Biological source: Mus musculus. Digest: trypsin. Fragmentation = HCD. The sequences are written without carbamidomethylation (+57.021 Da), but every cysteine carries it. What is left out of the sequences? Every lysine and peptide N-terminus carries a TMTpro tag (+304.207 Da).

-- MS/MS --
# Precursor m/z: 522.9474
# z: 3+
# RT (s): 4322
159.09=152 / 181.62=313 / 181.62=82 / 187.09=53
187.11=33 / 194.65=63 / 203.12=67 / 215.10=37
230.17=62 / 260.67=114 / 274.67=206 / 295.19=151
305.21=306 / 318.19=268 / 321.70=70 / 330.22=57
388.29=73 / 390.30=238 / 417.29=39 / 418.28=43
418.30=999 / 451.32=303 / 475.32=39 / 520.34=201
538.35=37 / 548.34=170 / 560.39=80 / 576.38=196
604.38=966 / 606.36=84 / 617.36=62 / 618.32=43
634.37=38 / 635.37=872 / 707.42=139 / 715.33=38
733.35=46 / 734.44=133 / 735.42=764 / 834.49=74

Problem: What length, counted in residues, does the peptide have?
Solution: 7 residues.

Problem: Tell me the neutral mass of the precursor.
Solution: First m/z − 1.00728, then × 3: 1565.820 Da.

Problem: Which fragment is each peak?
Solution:
159.09 imm W
187.11 VD-CO internal
215.10 VD internal
260.67 y2-H3PO4^2
305.21 intact tag
318.19 y3-H3PO4^2
390.30 a1
418.30 b1
451.32 y1
520.34 y2-H3PO4
576.38 a2
604.38 b2
618.32 y2
635.37 y3-H3PO4
707.42 a3
715.33 y3-H2O
733.35 y3
734.44 y4-H3PO4
735.42 b3
834.49 b4

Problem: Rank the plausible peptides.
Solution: IWMVDS(+79.97)K
Conf.: high, 99%
Also possible: n/a

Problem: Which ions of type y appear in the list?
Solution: y1, y2 and y3.